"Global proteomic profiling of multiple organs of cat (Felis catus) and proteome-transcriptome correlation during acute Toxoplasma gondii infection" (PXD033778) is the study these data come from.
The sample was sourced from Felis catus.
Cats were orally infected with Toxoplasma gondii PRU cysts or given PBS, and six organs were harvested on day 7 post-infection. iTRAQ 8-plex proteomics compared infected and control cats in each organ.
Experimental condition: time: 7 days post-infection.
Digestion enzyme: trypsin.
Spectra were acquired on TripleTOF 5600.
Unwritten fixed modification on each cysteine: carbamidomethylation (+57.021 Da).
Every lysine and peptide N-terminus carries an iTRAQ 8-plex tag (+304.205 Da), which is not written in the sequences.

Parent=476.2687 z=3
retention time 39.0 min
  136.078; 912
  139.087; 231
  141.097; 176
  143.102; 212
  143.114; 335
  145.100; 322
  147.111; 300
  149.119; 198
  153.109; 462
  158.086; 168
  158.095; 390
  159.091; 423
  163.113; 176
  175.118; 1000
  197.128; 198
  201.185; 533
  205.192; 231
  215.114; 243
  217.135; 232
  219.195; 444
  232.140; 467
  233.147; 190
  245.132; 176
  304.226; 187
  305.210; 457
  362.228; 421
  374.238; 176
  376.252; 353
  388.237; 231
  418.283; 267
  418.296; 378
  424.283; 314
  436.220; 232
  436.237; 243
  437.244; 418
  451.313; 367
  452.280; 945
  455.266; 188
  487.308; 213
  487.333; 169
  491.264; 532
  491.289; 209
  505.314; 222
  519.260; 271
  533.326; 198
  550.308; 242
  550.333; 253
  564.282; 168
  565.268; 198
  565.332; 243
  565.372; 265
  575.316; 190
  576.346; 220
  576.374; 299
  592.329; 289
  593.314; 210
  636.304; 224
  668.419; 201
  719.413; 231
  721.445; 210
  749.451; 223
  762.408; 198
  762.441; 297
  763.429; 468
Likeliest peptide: ASRSLGNVYR [about even, 40%]
Observed mass: 1425.784 Da
Marked peaks: 175.118 y1; 136.078 immonium Y; 305.210 whole tag; 437.244 y3; 158.095 y1-NH3; 376.252 b1